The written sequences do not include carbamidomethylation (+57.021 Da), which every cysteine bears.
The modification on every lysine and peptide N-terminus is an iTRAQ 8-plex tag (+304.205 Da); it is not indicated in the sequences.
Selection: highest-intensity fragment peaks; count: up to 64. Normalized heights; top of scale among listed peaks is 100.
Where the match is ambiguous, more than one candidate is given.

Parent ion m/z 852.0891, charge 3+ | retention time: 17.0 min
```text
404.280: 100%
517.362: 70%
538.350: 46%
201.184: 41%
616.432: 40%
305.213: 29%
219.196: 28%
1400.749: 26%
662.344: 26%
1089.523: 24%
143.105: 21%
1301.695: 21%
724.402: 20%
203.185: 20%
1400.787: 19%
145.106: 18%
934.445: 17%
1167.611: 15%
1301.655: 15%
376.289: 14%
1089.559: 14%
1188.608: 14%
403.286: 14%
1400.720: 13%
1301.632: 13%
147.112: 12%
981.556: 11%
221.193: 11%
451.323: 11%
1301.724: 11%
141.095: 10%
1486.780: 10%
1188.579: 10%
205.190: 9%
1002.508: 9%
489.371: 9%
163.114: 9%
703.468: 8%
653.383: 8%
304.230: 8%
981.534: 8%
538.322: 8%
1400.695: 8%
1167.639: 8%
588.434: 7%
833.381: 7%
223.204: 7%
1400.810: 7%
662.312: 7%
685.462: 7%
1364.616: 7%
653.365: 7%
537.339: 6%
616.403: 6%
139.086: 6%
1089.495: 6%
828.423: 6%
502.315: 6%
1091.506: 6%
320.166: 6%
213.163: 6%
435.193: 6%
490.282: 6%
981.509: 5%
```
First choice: NAGDPSTSGVDSDLTSEDEVVR
Conf.: possible, 60%
Measured neutral mass: 2553.245 Da
Peak annotations:
```text
404.280: 100% = none
517.362: 70% = none
538.350: 46% = none
201.184: 41% = none
616.432: 40% = none
305.213: 29% = tag ion
219.196: 28% = none
1400.749: 26% = none
662.344: 26% = b4+
1089.523: 24% = none
143.105: 21% = none
1301.695: 21% = none
724.402: 20% = none
203.185: 20% = none
1400.787: 19% = none
145.106: 18% = none
934.445: 17% = y8+
1167.611: 15% = none
1301.655: 15% = none
376.289: 14% = none
1089.559: 14% = none
1188.608: 14% = none
403.286: 14% = none
1400.720: 13% = none
1301.632: 13% = none
147.112: 12% = none
981.556: 11% = none
221.193: 11% = none
451.323: 11% = none
1301.724: 11% = none
141.095: 10% = none
1486.780: 10% = none
1188.579: 10% = none
205.190: 9% = none
1002.508: 9% = none
489.371: 9% = none
163.114: 9% = none
703.468: 8% = none
653.383: 8% = none
304.230: 8% = none
981.534: 8% = none
538.322: 8% = none
1400.695: 8% = none
1167.639: 8% = none
588.434: 7% = none
833.381: 7% = none
223.204: 7% = none
1400.810: 7% = none
662.312: 7% = none
685.462: 7% = none
1364.616: 7% = y12+
653.365: 7% = none
537.339: 6% = none
616.403: 6% = none
139.086: 6% = none
1089.495: 6% = none
828.423: 6% = b6-H2O+
502.315: 6% = none
1091.506: 6% = b9+
320.166: 6% = none
213.163: 6% = none
435.193: 6% = none
490.282: 6% = none
981.509: 5% = none
```

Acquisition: Sample origin: Arachis hypogaea. Conditions of this sample: run type: fraction series; material: shell; extract: high-pH reversed-phase peptide fraction; itraq channels: mixed treatment conditions. Digested with trypsin. Instrument: TripleTOF 5600.